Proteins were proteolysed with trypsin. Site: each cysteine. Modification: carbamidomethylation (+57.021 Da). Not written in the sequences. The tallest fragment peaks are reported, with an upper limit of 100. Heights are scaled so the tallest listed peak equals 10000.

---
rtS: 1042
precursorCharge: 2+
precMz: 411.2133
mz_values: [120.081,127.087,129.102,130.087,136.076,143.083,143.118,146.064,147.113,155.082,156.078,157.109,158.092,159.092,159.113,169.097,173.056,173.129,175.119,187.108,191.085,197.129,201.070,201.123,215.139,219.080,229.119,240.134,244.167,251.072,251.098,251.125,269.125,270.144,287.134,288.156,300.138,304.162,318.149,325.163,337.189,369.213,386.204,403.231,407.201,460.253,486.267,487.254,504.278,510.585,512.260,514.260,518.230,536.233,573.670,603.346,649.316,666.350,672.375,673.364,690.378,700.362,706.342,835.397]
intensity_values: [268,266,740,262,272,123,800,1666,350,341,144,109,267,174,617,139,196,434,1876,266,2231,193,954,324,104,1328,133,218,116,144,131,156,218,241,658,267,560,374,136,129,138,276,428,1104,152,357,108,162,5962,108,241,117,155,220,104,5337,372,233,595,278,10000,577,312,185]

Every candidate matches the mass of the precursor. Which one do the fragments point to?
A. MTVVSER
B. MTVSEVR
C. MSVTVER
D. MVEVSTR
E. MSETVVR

C, sequence MSVTVER. Matches among the b and y ions: 3 for A, 3 for B, 8 for C, 2 for D and 4 for E.

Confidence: near certain
Fragment ions:
* 157.109 = y1-H2O
* 158.092 = y1-NH3
* 159.113 = internal SV-CO
* 169.097 = internal SV-H2O
* 173.129 = internal VT-CO
* 175.119 = y1
* 187.108 = internal SV
* 191.085 = a2
* 201.070 = b2-H2O
* 201.123 = internal VT
* 219.080 = b2
* 229.119 = internal VE
* 270.144 = internal SVT-H2O
* 287.134 = y2-NH3
* 288.156 = internal SVT
* 300.138 = b3-H2O
* 304.162 = y2
* 318.149 = b3
* 386.204 = y3-NH3
* 403.231 = y3
* 486.267 = y4-H2O
* 487.254 = y4-NH3
* 504.278 = y4
* 603.346 = y5
* 672.375 = y6-H2O
* 690.378 = y6